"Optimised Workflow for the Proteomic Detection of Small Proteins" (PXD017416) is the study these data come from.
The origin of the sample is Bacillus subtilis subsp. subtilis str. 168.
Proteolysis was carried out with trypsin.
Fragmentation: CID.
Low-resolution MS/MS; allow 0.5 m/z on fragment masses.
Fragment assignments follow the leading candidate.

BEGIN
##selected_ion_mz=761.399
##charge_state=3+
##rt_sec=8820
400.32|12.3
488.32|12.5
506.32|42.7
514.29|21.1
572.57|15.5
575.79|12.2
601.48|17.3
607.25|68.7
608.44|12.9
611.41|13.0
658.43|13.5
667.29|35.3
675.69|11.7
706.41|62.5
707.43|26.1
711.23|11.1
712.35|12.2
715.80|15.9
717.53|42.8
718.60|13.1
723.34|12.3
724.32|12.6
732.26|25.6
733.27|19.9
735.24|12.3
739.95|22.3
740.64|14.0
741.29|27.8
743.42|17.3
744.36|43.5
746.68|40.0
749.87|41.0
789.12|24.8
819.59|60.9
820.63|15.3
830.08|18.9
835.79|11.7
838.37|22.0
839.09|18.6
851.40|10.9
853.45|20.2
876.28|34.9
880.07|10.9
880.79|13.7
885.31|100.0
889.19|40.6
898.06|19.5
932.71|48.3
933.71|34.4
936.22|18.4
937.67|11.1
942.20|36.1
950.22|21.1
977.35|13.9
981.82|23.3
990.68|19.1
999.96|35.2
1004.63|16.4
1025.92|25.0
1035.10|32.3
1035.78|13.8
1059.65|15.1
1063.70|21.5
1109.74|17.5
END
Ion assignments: y4 at 506.32; y5 +T at 607.25; y6 +V at 706.41; y7 +L at 819.59; y8 +L at 932.71; y12^2 at 667.29; y13^2 +P at 715.80; y16^2 +PNQ at 885.31; y17^2 +N at 942.20; y18^2 +D at 999.96; y19^2 +A at 1035.10; b4 at 400.32; b5 +N at 514.29; b6 +P at 611.41; b8 +NQ at 853.45; b10 +PL at 1063.70; b11^2 +S at 575.79; b15^2 at 789.12; b17^2 +VT at 889.19; y4-H2O at 488.32; y5 iso1 at 608.44; y6 iso1 at 707.43; y7 iso1 at 820.63; y8 iso1 at 933.71
Putative peptide: [Carbamyl]-AVADNPNQPLSSLLLVTETEK [highly likely]
Modified residues: carbamylation on the N-terminus
Elemental formula: C98H164N26O36
Intensity explained: 51%
Bonds covered: 14 of 20
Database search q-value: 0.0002
Protein's organism: Bacillus subtilis
Stretches of unproven order: A1-V2, N7-Q8, S12-L13, E18-K21